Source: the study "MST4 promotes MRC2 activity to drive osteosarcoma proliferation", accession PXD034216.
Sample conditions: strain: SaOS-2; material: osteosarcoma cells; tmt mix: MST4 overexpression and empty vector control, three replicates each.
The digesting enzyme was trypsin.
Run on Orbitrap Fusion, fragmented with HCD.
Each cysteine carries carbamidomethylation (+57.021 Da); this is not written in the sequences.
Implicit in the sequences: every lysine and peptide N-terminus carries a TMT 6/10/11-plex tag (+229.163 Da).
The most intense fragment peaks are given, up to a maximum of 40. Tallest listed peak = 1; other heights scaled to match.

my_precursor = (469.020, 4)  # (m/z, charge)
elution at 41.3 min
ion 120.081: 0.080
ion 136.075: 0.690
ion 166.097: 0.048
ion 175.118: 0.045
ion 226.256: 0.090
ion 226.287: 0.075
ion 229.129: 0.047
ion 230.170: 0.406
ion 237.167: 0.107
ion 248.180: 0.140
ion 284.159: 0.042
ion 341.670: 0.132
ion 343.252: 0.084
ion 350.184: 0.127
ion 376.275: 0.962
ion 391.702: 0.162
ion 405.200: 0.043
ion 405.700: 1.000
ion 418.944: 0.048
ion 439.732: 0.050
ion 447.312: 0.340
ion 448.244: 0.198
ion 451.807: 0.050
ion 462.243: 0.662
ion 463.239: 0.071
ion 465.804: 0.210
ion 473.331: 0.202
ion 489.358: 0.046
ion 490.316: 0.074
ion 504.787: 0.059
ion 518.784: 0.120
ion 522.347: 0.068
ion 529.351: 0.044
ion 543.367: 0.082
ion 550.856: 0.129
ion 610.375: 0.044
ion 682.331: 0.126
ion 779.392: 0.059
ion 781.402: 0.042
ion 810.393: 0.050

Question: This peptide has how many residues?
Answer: 12 residues in total.

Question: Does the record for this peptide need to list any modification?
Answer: No, nothing to report.

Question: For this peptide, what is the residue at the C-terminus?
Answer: K, that is, lysine.

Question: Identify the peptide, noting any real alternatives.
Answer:
1. AEHDQLLLNYAK, probability 0.99

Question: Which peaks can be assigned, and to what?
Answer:
136.075,imm. Y
230.170,tag ion
284.159,b3++
341.670,b4++
376.275,y1
405.700,b5++
447.312,y2
462.243,b6++
518.784,b7++
610.375,y3
682.331,b4
810.393,b5

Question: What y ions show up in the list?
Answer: y1, y2 and y3.